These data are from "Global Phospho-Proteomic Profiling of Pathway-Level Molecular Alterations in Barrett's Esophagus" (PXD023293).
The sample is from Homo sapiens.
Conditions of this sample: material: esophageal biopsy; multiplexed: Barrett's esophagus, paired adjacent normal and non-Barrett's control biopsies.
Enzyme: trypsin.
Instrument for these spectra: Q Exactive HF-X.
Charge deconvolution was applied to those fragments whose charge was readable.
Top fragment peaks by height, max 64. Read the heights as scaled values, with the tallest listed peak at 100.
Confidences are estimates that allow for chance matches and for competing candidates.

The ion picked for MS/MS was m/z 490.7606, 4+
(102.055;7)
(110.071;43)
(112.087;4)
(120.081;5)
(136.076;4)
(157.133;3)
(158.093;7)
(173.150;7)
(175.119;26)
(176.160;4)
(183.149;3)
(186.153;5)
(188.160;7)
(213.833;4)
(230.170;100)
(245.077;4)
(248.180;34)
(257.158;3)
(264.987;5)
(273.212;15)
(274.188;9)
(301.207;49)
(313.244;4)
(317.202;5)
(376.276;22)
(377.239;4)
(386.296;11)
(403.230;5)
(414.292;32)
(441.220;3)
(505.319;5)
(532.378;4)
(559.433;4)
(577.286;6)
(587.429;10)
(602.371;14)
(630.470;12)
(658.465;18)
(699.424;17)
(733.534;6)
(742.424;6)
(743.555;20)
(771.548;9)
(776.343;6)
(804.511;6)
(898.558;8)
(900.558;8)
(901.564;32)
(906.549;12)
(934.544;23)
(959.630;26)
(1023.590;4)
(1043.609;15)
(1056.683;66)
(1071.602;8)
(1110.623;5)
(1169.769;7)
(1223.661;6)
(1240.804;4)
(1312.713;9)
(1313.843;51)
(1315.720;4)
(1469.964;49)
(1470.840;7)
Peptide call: [+229.1629]-SMEK[+229.1629]HIEEDEVR
Confidence: high
PTMs: a TMT 6/10/11-plex tag on the N-terminus and a TMT 6/10/11-plex tag on K4
Molecular formula: C77[13C]8H140N20[15N]2O28S
Error: -0.2 ppm
Bonds covered: 8 of 11
Protein's organism: Homo sapiens
Residues the ladder does not order: M2-E3, E7-D9
Peak assignments: 175.119 [y1 +R], 274.188 [y2 +V], 403.230 [y3 +E], 776.343 [y6 +EED], 317.202 [b1 +[+229.1629]-S], 577.286 [b3 +ME], 934.544 [b4 +K[+229.1629]], 1071.602 [b5 +H], 158.093 [y1-NH3], 257.158 [y2-NH3], 906.549 [a4], 1043.609 [a5], 102.055 [immonium E], 110.071 [immonium H], 112.087 [immonium R-NH3], 230.170 [whole tag]